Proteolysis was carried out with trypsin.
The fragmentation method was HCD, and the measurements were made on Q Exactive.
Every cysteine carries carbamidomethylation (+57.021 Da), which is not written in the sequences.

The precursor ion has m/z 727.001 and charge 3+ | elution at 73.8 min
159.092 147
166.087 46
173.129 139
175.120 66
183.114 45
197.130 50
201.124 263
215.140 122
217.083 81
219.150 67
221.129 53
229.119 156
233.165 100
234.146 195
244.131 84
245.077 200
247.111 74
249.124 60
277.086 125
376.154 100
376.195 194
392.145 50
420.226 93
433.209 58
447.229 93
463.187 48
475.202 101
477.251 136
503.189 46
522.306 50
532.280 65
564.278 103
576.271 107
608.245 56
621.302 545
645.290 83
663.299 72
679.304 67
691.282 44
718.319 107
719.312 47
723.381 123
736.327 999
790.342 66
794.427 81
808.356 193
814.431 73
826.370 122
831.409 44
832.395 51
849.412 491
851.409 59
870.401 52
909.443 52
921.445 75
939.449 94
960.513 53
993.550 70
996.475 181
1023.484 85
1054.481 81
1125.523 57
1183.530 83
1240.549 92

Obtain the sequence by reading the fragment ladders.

The precursor, m/z 727.001 with charge state 3+, has neutral mass 2177.981 Da.

For the y series, read from the C-terminus and start from water plus a proton (19.018):
y2 234.146: +215.128 = a gap, perhaps K + S
y3 420.226: +186.080 = W
y4 477.251: +57.025 = G
y5 564.278: +87.027 = S
y6 621.302: +57.024 = G
y7 736.327: +115.025 = D
y8 849.412: +113.085 = L/I
y9 996.475: +147.063 = F
y10 1125.523: +129.048 = E
y11 1240.549: +115.026 = D
What remains between the final y ion and the whole peptide (MH+)? 938.44 = a gap of unknown composition

Reading from the N-terminal end, the b series starts at a proton (1.007):
b2 201.124: +200.117 = a gap, perhaps L/I + S, or T + V
b4 447.229: +246.105 = a gap, perhaps M(+15.99) + V
b5 576.271: +129.042 = E
b6 663.299: +87.028 = S
b7 826.370: +163.071 = Y
b8 939.449: +113.079 = L/I
b9 1054.481: +115.032 = D
b10 1183.530: +129.049 = E

These steps get as far as [200.117][246.105]ESYLDEFLDGSGW[215.128], leaving the gaps open. L is written for L/I.

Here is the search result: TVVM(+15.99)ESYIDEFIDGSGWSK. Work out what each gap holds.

Gap 200.117 -> TV (200.116)
Gap 246.105 -> VM(+15.99) (246.104)
Gap 215.128 -> SK (215.127)
Total: 2177.983 Da calculated, 2177.981 Da from the precursor.

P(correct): 0.99
Assignments: W immonium 159.092 | a2 173.129 | b2-18 183.114 | b2 201.124 | internal ES 217.083 | internal ID 229.119 | y2 234.146 | internal DE 245.077 | internal VM(+15.99) 247.111 | internal M(+15.99)E 277.086 | internal VM(+15.99)E 376.154 | internal DEF 392.145 | y3 420.226 | internal FIDG 433.209 | b4 447.229 | internal VM(+15.99)ES 463.187 | y4 477.251 | y5 564.278 | b5 576.271 | y6 621.302 | b6-18 645.290 | b6 663.299 | y7-18 718.319 | y7 736.327 | b7-18 808.356 | b7 826.370 | y8-18 831.409 | y8 849.412 | b8-18 921.445 | b8 939.449 | y9 996.475 | b9 1054.481 | y10 1125.523 | b10 1183.530 | y11 1240.549